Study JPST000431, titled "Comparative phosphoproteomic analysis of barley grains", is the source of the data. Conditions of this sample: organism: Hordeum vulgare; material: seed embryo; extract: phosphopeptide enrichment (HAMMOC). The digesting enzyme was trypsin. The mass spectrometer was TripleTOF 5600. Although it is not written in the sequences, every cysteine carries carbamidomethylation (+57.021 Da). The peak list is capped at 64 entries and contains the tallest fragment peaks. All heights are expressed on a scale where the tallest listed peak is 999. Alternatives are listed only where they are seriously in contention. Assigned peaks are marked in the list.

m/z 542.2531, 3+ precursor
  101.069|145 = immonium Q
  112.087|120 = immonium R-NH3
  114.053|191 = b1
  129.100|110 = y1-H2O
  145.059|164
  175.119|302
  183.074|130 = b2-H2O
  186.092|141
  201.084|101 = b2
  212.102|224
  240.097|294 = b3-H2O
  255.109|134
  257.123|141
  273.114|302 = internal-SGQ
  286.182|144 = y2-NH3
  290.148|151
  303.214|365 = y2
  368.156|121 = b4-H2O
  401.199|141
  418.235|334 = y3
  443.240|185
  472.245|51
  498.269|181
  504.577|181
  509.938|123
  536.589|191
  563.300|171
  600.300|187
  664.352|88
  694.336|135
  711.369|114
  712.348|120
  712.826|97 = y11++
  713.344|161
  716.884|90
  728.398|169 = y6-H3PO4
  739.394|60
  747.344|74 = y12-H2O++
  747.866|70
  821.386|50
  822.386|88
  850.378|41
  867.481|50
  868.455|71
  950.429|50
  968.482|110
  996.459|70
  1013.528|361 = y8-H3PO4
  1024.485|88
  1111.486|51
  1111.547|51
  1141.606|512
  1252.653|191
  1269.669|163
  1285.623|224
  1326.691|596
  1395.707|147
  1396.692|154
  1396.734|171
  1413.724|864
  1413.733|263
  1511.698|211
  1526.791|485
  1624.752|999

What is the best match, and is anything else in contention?
(ac)-ASGQQERS(ph)QLDRK
Match confidence: 0.98
Other contenders: none

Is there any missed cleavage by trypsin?
Missed sites: 2, after R7 and R12.